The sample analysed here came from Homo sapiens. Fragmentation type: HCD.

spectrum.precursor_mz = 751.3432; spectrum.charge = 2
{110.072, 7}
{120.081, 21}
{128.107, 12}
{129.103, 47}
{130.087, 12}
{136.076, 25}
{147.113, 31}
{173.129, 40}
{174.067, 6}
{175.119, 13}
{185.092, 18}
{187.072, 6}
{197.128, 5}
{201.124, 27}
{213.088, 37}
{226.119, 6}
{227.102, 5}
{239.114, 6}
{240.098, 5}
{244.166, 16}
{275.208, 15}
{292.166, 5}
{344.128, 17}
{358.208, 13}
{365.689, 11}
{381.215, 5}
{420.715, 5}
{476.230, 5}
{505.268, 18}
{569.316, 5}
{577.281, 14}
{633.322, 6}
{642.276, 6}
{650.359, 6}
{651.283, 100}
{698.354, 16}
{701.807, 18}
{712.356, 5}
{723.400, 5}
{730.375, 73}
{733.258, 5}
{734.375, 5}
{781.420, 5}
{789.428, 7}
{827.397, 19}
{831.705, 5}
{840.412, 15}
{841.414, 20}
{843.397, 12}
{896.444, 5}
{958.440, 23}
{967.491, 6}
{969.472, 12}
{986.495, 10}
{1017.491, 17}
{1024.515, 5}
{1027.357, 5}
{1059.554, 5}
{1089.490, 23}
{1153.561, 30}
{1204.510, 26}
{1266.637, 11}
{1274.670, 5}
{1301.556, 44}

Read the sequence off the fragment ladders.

From precursor m/z 751.3432 and charge 2+, the neutral mass comes to 1500.672 Da.

With water plus a proton (19.018) as the starting point, the y ladder from the C-terminus reads:
y1 147.113: +128.095 = K
y2 275.208: +128.095 = K
y4 569.316: +294.108 = a gap that fits F + M(+15.99), or M + Y (order open)
y5 698.354: +129.038 = E
y6 827.397: +129.043 = E
y7 958.440: +131.043 = M
y8 1089.490: +131.050 = M
y9 1204.510: +115.020 = D
y10 1301.556: +97.046 = P
From the last y ion to the intact peptide (MH+): 200.12 = a gap that fits L/I + S, or T + V (order open)

Sequence with mass gaps: <gap 200.12>PDMMEE<gap 294.108>KK.

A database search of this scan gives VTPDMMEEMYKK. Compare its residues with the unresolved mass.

200.12 = VT (calculated 200.116)
294.108 = MY (calculated 294.104)
Calculated mass 1500.666 Da; observed 1500.672 Da.

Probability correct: 0.99
What each peak is: 129.10 = y1-H2O, 130.09 = y1-NH3, 136.08 = Y immonium, 147.11 = y1, 173.13 = a2, 185.09 = internal PD-CO, 201.12 = b2, 213.09 = internal PD, 275.21 = y2, 292.17 = internal YK, 344.13 = internal PDM, 569.32 = y4, 642.28 = y10-H2O²⁺, 651.28 = y10²⁺, 698.35 = y5, 701.81 = y11²⁺, 733.26 = internal PDMMEE, 827.40 = y6, 958.44 = y7, 1089.49 = y8, 1204.51 = y9, 1301.56 = y10